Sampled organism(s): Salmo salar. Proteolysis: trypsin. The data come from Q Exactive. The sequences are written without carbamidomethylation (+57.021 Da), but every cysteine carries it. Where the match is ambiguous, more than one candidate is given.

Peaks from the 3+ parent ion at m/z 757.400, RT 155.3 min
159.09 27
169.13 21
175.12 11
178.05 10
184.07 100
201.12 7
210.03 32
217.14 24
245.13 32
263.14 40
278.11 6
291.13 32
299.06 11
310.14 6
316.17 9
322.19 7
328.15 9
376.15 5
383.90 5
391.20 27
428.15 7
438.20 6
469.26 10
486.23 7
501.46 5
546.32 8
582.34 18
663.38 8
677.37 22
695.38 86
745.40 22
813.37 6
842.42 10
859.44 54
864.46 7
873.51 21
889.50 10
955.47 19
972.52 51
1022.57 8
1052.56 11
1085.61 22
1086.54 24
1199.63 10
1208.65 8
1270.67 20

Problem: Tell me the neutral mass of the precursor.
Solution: Using (m/z − 1.00728) × 3, the mass is 2269.178 Da.

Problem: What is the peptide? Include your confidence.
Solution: VKDLDPDTAMVLINYIFFR
How sure: 99%
Next best: -

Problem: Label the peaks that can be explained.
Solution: 859.44: y(6); 972.52: y(7); 745.40: y(5); 1085.61: y(8); 955.47: b(9); 582.34: y(4); 175.12: y(1); 469.26: y(3); 842.42: y(6)-NH3; 322.19: y(2)

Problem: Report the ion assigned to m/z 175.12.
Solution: m/z 175.12 = y(1); the last residue (R), charge 1+.

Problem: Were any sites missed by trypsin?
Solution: Yes, 1: after K2.

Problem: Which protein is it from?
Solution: Alpha-1-antitrypsin homolog (LOC106608112, A0A1S3SAE4), residues 205 to 223.